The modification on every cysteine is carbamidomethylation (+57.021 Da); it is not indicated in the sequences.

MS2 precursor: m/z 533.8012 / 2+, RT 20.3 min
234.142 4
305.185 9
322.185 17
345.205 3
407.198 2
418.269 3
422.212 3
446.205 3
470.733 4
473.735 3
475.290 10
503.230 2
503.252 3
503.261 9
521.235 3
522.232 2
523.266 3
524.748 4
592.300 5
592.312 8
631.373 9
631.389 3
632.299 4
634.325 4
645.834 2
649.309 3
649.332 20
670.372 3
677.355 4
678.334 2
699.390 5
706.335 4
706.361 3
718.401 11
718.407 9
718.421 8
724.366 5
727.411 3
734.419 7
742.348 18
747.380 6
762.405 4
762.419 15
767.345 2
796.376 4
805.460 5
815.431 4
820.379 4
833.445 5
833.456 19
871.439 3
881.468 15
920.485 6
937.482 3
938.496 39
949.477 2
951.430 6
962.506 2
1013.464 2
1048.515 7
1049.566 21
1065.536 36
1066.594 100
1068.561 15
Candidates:
  KGYSGVGIASK, almost certain
PTMs: none
Chemical formula: C47H79N13O15
Share of listed intensity explained: 52%
Protein match: Exodeoxyribonuclease III (xth, A0A3M7L967)
Precursor neutral mass: 1065.588 Da
Ions assigned: 234.142 is y2 +SK, 305.185 is y3 +A, 418.269 is y4 +I, 475.290 is y5 +G, 631.373 is y7 +GV, 718.407 is y8 +S, 881.468 is y9 +Y, 938.496 is y10 +G, 592.312 is b6, 649.332 is b7 +G, 762.419 is b8 +I, 833.456 is b9 +A, 920.485 is b10 +S, 632.299 is b7-NH3, 815.431 is b9-H2O, 734.419 is a8, 805.460 is a9, 1066.594 is prec

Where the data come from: Organism(s): Chryseobacterium nematophagum. Sample conditions: material: culture supernatant (secreted proteins); time: overnight culture; extract: TCA precipitation. The protease here was trypsin. Instrument = timsTOF HT.